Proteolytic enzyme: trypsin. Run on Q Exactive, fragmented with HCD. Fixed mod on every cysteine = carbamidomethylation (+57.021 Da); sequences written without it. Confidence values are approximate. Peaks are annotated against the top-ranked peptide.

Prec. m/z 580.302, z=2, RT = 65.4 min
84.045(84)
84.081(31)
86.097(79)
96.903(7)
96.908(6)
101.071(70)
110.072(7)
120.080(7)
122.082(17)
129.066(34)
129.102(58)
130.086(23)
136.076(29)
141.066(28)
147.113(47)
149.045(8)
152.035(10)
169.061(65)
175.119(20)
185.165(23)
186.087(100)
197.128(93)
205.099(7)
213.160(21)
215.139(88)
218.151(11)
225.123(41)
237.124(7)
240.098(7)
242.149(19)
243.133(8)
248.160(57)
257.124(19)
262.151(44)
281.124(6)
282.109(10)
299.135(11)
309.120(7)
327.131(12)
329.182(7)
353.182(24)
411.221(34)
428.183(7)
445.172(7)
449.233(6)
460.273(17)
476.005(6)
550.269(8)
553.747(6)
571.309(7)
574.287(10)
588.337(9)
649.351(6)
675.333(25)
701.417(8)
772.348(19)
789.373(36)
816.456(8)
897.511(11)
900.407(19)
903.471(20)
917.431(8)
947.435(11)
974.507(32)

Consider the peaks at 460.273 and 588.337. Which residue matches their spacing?
The gap comes to 128.064. The residue that fits is glutamine (Q), residue mass 128.059.

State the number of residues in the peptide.
The peptide has 11 residues.

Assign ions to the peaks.
147.113 y1; 218.151 y2; 460.273 y4; 588.337 y5; 701.417 y6; 816.456 y7; 903.471 y8; 974.507 y9; 186.087 b2; 257.124 b3; 129.102 y1-H2O; 130.086 y1-NH3; 329.182 y3-H2O; 571.309 y5-NH3; 169.061 b2-NH3; 240.098 b3-NH3; 327.131 b4-NH3; 84.045 immonium E-H2O; 84.081 immonium K-NH3; 86.097 immonium L/I; 101.071 immonium Q

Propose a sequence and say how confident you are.
GQASDIQIEAK
Reliability: 99%
Likely also present: ELQNTYYTK (2+), giving 243.133 b2; 248.160 y2; 411.221 y3; 574.287 y4; 675.333 y5; 789.373 y6; 917.431 y7